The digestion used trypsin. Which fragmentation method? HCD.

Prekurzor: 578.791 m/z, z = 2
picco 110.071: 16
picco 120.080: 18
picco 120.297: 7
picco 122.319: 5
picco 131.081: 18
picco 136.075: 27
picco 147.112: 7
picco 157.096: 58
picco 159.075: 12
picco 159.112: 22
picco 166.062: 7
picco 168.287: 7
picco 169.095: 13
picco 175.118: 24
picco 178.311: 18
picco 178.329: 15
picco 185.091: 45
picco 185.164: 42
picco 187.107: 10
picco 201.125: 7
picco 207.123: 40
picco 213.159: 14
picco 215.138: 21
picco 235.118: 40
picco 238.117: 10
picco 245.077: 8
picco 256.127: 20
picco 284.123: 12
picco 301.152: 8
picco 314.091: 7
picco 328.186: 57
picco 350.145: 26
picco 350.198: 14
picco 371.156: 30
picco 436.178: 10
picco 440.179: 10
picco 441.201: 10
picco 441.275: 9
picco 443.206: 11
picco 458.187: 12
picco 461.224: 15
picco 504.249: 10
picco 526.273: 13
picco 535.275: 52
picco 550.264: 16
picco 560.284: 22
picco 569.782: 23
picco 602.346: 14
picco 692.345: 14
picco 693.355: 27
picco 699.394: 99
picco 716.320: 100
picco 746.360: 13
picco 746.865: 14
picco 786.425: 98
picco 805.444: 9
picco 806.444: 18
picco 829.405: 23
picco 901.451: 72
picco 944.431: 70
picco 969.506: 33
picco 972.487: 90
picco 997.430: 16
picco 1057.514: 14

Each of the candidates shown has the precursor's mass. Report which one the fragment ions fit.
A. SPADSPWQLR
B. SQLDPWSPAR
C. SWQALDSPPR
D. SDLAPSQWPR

Option: A; peptide: SPADSPWQLR.

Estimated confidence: near certain, 99%
Fragment assignments:
* 157.096 = a2
* 169.095 = int. PA
* 175.118 = y1
* 185.091 = b2
* 238.117 = b3-H2O
* 256.127 = b3
* 284.123 = int. PAD
* 350.198 = y5^2
* 371.156 = b4
* 440.179 = b5-H2O
* 458.187 = b5
* 526.273 = y9-H2O^2
* 535.275 = y9^2
* 569.782 = precursor-H2O^2
* 602.346 = y4
* 699.394 = y5
* 786.425 = y6
* 901.451 = y7
* 972.487 = y8